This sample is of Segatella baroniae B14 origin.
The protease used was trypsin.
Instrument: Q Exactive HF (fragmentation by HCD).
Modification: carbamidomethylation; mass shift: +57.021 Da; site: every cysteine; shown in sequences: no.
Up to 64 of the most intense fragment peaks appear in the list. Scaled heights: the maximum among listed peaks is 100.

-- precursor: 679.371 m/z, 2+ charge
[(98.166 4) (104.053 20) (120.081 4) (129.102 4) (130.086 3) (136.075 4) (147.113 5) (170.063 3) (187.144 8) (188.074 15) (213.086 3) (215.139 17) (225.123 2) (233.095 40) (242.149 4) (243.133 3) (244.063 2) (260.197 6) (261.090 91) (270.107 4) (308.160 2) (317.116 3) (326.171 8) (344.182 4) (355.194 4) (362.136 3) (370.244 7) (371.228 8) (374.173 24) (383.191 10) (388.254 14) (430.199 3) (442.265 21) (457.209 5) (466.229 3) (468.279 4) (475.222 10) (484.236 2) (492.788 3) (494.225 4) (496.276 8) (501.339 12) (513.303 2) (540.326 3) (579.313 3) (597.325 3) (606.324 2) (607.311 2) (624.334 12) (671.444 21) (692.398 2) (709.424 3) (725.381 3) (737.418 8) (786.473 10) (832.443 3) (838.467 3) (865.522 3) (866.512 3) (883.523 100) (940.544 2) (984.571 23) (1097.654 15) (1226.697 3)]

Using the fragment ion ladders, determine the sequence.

Precursor m/z = 679.371, charge = 2+, neutral mass = 1356.727 Da.

y ladder as read from the C-terminus, with water plus a proton (19.018) as the base:
y1 147.113: +128.095 = K
y2 260.197: +113.084 = L/I
y3 388.254: +128.057 = Q
y4 501.339: +113.085 = L/I
y6 671.444: +170.105 = a mass that would fit A + V, or G + L/I
y7 786.473: +115.029 = D
y8 883.523: +97.050 = P
y9 984.571: +101.048 = T
y10 1097.654: +113.083 = L/I
y11 1226.697: +129.043 = E
The whole peptide (MH+) lies 131.04 above the last y ion, matching M

b series, N-terminal end first, starting from the mass of a proton (1.007):
b2 261.090: +260.083 = a mass that would fit E + M
b3 374.173: +113.083 = L/I
b4 475.222: +101.049 = T

Reading, N- to C-terminus: MELTPD(170.105 Da)LQLK (unresolved stretches are given as masses). L = Leu or Ile.

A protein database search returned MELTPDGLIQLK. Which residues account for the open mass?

- GL: calculated 170.106, observed 170.105
The peptide's calculated mass is 1356.732 Da.

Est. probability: 0.99
Explained peaks:
| m/z | ion |
|---|---|
| 883.523 | y8 |
| 261.090 | b2 |
| 233.095 | a2 |
| 374.173 | b3 |
| 984.571 | y9 |
| 671.444 | y6 |
| 442.265 | y8²⁺ |
| 104.053 | Imm-M |
| 215.139 | int. LT |
| 1097.654 | y10 |
| 388.254 | y3 |
| 501.339 | y4 |
| 624.334 | int. PDGLIQ |
| 786.473 | y7 |
| 383.191 | int. PDGL |
| 475.222 | b4 |
| 371.228 | y3-NH3 |
| 187.144 | int. LT-CO |
| 496.276 | int. PDGLI |
| 326.171 | int. ELT-H2O |
| 370.244 | y3-H2O |
| 260.197 | y2 |
| 147.113 | y1 |
| 457.209 | b4-H2O |
| 242.149 | int. IQ |
| 129.102 | y1-H2O |
| 344.182 | int. ELT |
| 270.107 | int. PDG |
| 492.788 | y9²⁺ |
| 213.086 | int. PD |
| 1226.697 | y11 |
| 243.133 | int. EL |
| 540.326 | y10-H2O²⁺ |
| 130.086 | y1-NH3 |
| 225.123 | int. EL-H2O |